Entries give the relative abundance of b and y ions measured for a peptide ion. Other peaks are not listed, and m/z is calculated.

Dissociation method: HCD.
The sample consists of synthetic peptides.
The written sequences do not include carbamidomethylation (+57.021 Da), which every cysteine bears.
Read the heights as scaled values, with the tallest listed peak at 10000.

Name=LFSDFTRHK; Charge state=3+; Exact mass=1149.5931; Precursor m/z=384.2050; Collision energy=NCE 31
147.113; 5801 "y1"
261.160; 1200 "b2"
284.172; 1300 "y2"
344.698; 5098 "y5^2+"
402.212; 2700 "y6^2+"
440.273; 1200 "y3"
445.728; 10000 "y7^2+"
519.262; 6699 "y8^2+"
541.320; 4900 "y4"
688.389; 6899 "y5"
803.416; 5601 "y6"
890.448; 4800 "y7"

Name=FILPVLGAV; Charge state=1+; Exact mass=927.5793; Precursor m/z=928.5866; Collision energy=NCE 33
118.086; 300 "y1"
189.123; 1801 "y2"
246.145; 1100 "y3"
261.160; 10000 "b2"
359.229; 4099 "y4"
374.244; 2900 "b3"
458.297; 500 "y5"
471.297; 2200 "b4"
555.350; 9600 "y6"
570.365; 2700 "b5"
668.434; 1300 "y7"
683.449; 300 "b6"

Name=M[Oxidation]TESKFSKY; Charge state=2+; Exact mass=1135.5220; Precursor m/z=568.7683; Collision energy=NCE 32
182.081; 10000 "y1"
249.090; 8887 "b2"
310.176; 5278 "y2"
378.133; 3057 "b3"
397.208; 4167 "y3"
465.165; 1111 "b4"
478.231; 4167 "b8^2+"
544.277; 4722 "y4"
593.260; 1389 "b5"
672.372; 1945 "y5"
740.328; 1945 "b6"
759.404; 8887 "y6"
827.360; 3611 "b7"
888.446; 8613 "y7"
955.455; 1945 "b8"
989.494; 5278 "y8"